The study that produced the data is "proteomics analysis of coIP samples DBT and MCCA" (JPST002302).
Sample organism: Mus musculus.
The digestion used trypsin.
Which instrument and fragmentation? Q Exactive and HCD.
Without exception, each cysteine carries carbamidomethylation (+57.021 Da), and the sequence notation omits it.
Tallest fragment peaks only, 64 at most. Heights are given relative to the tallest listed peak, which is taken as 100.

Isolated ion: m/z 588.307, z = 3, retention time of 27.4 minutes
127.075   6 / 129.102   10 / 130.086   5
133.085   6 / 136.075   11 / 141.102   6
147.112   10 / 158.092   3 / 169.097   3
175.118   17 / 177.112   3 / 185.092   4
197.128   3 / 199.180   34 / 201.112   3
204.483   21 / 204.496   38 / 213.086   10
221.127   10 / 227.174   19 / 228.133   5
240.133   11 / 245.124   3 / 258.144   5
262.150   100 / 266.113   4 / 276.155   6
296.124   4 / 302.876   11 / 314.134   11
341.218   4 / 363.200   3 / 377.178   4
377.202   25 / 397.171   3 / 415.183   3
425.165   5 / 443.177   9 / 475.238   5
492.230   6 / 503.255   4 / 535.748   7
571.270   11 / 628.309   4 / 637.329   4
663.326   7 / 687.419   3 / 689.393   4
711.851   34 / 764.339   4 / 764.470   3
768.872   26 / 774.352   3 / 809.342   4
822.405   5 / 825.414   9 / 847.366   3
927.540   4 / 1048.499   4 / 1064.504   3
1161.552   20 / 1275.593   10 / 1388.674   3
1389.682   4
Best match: ILNPAAIPEGQFIDSR with a sodium ion in place of a proton (+21.982 Da) (unlocalised)
Probability correct: 0.90
Matched peaks: 262.150: y2 | 711.851: y13++ | 199.180: a2 | 768.872: y14++ | 227.174: b2 | 175.118: y1 | 240.133: internal-PAA | 825.414: y15++ | 663.326: y12++ | 535.748: y9++ | 141.102: internal-PA-CO | 822.405: y7 | 228.133: internal-LN | 341.218: b3 | 637.329: y5 | 377.178: y3 | 169.097: internal-PA | 158.092: y1-NH3 | 245.124: y2-NH3